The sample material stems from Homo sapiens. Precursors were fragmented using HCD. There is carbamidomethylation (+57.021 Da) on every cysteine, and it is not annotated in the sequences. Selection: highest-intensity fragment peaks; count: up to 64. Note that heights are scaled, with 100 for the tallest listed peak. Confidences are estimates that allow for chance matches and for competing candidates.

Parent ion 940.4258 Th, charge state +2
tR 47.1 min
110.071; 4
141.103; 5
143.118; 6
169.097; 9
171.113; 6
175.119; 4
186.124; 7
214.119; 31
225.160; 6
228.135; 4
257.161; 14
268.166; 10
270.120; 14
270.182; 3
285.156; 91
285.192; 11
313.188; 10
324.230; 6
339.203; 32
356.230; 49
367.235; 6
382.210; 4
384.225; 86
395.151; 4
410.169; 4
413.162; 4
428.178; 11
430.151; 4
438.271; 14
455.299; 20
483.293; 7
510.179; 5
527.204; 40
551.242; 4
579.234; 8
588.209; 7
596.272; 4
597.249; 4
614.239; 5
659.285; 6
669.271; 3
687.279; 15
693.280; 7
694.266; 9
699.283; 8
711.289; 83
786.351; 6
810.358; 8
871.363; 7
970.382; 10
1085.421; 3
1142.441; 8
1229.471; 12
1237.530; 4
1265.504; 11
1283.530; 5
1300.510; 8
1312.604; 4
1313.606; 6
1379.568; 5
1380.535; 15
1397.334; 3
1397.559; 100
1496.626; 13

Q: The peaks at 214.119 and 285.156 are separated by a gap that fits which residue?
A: The two peaks differ by 71.037; this matches alanine (A), residue mass 71.037.

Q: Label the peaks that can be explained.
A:
270.120	y2
430.151	y3
527.204	y4
614.239	y5
711.289	y6
810.358	y7
970.382	y8
1085.421	y9
1142.441	y10
1229.471	y11
1300.510	y12
1397.559	y13
699.283	y13++
1496.626	y14
214.119	b3
285.156	b4
384.225	b5
483.293	b6
510.179	y4-NH3
693.280	y6-H2O
694.266	y6-NH3
1380.535	y13-NH3
186.124	a3
257.161	a4
356.230	a5
455.299	a6
141.103	internal-PA-CO
143.118	internal-VA-CO
169.097	internal-PA
171.113	internal-VA
228.135	internal-GVA
268.166	internal-VPA
270.182	internal-VAV
367.235	internal-AVVP
395.151	internal-PCH
428.178	internal-PASGD
579.234	internal-PSPCH
588.209	internal-PASGDC
110.071	imm. H

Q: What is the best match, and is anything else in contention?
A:
  GGVAVVPASGDCVPSPCHN [0.99]